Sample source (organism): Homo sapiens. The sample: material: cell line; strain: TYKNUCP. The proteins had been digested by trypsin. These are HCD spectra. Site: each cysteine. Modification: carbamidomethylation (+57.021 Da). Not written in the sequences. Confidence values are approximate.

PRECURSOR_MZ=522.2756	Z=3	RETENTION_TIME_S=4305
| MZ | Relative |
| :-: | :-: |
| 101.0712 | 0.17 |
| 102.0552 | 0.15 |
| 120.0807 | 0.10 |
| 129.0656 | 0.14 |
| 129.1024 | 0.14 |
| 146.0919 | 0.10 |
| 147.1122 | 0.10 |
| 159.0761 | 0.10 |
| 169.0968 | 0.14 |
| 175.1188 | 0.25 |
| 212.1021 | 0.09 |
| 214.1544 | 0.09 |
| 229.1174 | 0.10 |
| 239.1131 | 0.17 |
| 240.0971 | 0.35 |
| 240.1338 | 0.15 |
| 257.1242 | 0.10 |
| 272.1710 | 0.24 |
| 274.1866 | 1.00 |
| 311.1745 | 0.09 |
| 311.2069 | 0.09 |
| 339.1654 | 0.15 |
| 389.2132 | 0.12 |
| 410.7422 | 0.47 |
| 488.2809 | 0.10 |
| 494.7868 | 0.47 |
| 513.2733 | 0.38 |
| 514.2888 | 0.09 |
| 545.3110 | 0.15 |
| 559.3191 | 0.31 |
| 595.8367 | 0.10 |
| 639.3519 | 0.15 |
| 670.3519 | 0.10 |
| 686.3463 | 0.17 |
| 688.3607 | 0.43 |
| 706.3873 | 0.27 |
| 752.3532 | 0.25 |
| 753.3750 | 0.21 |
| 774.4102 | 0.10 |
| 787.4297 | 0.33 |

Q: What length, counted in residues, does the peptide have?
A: 15 residues long.

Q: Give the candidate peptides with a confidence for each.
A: ASESTTPAPPTPRPR
Confidence: almost certain
Next best: none

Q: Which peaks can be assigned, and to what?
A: 494.7868: y9++ | 410.7422: y7++ | 175.1188: y1 | 272.1710: y2 | 102.0552: E immonium | 545.3110: y10++ | 639.3519: y12++ | 159.0761: b2 | 595.8367: y11++

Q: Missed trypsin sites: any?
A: No.

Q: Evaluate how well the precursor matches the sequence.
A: The error is +2.8 ppm, given a calculated m/z of 522.2741.

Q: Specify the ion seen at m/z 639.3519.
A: Peak at m/z 639.3519, assigned y12++: the last 12 residues (STTPAPPTPRPR), charge 2+.